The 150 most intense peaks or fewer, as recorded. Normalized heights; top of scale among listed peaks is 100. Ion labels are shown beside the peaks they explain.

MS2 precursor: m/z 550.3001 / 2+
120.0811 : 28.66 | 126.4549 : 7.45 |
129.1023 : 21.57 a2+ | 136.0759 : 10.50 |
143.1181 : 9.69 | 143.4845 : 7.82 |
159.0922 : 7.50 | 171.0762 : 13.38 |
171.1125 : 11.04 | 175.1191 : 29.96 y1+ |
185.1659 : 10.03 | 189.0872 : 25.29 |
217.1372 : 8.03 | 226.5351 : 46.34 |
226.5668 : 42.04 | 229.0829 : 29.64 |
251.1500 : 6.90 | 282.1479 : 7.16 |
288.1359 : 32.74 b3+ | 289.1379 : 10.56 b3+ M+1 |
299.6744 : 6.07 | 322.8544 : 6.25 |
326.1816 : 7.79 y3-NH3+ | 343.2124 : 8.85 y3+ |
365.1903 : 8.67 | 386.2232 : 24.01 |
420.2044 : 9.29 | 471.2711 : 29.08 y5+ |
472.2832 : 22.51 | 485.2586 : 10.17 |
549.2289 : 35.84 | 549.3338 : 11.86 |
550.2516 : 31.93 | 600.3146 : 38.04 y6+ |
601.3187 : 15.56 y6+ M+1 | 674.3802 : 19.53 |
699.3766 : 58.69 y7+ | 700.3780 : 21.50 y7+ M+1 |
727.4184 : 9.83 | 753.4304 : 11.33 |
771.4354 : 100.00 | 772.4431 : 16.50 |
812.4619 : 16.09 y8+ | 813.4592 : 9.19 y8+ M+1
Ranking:
1) VGMIVEGAPAR (prob. 0.99)
Theoretical neutral mass: 1098.5856 Da; Error: +0.1 ppm

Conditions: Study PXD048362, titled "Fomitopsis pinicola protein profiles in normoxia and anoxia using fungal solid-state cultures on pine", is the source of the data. The origin of the sample is Fomitopsis pinicola. enzyme=trypsin. Acquisition instrument: Orbitrap Exploris 480.